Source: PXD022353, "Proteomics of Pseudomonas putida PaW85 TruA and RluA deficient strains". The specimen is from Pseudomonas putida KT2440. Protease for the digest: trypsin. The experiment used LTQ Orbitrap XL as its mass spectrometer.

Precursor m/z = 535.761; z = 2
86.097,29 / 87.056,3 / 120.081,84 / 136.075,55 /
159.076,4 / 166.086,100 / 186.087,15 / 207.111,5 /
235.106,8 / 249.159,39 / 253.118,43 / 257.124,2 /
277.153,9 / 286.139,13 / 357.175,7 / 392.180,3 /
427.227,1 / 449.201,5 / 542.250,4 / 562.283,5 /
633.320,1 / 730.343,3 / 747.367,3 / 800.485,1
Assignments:
166.086 → y1
253.118 → y2
277.153 → b2
392.180 → b3
449.201 → b4
562.283 → b5
633.320 → b6
747.367 → b7
235.106 → y2-H2O
730.343 → b7-NH3
249.159 → a2
159.076 → int. AS
186.087 → int. AN
257.124 → int. ANA
286.139 → int. LDG
357.175 → int. DGLA
86.097 → imm L/I
87.056 → imm N
120.081 → imm F
136.075 → imm Y
Matches:
  YLDGLANASF (0.99)
PTMs: none
Chemical formula: C49H71N11O16
Share of listed intensity explained: 97%
Bonds covered: 8 of 9
Source protein: Thioredoxin reductase (trxB, Q88PR2)
Location: 311-320
Protein's organism: Pseudomonas putida
Order taken from the database: Y1-L2